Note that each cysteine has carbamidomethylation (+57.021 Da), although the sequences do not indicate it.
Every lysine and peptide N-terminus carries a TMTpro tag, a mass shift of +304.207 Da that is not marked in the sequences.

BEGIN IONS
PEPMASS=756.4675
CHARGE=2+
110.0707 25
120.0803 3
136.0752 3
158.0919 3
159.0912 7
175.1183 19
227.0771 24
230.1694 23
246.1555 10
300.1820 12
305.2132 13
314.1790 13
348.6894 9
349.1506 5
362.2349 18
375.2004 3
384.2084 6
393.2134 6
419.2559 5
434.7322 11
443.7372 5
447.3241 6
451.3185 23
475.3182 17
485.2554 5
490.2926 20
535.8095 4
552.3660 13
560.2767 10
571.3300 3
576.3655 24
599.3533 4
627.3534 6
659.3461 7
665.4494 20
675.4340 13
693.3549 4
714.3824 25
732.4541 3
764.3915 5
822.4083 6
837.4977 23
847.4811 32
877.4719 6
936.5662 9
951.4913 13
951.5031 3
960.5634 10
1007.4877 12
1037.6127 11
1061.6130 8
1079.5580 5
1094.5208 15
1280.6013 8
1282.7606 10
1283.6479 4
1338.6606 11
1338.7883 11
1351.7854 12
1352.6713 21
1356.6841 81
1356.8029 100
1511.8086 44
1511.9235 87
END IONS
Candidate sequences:
1. GITVGDLTK (prob. 0.99)
Modifications: only the fixed ones; Calculated mass: 1510.9216 Da; Intensity explained: 34%; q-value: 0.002; Precursor neutral mass: 1510.920 Da
Assignments:
- cleaved tag, 305.2132
- b1, 362.2349
- y5++, 419.2559
- a2, 447.3241
- y1, 451.3185
- b2, 475.3182
- y2, 552.3660
- b3, 576.3655
- y3, 665.4494
- b4, 675.4340
- b5, 732.4541
- y5, 837.4977
- b6, 847.4811
- y6, 936.5662
- b7, 960.5634
- y7, 1037.6127
- b8, 1061.6130
- p, 1511.9235

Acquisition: Digestion was done with trypsin. The instrument in this experiment was Orbitrap Exploris 480. These are deconvoluted peaks, so an ion of higher charge, the precursor included, can appear at its 1+ m/z.